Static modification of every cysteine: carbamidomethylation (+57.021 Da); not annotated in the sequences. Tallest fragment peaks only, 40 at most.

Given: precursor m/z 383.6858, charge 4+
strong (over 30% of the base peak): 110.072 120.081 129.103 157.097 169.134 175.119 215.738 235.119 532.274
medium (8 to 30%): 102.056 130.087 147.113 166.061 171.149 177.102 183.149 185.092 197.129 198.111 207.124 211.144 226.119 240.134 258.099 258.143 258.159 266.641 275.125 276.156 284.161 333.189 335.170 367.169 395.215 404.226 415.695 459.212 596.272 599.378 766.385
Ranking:
- SPVVGFDPHHHM(+15.99)R, probability 0.99
Modifications: oxidation on M12; Intensity explained: 46%; Backbone bonds with an ion: 7 of 12; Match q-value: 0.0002; From protein: Transducin-like enhancer protein 4 (TLE4, Q04727); Residues: 419-431; Species: Homo sapiens; Neutral mass: 1530.714 Da
Interpreted peaks:
110.072 immonium H
120.081 immonium F
157.097 a2
175.119 y1
185.092 b2
284.161 b3
335.170 y5-CH4SO(2+)
367.169 y5(2+)
395.215 y3-CH4SO
415.695 y6(2+)
459.212 y3
532.274 y4-CH4SO
596.272 y4
766.385 y6-CH4SO

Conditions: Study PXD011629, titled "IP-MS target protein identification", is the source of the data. The sample: material: SDS-PAGE gel band of immunoprecipitate; treatment: immunoprecipitation with monoclonal antibody; extract: antibody pull-down, in-gel digest. The protease here was trypsin. The fragmentation method was HCD.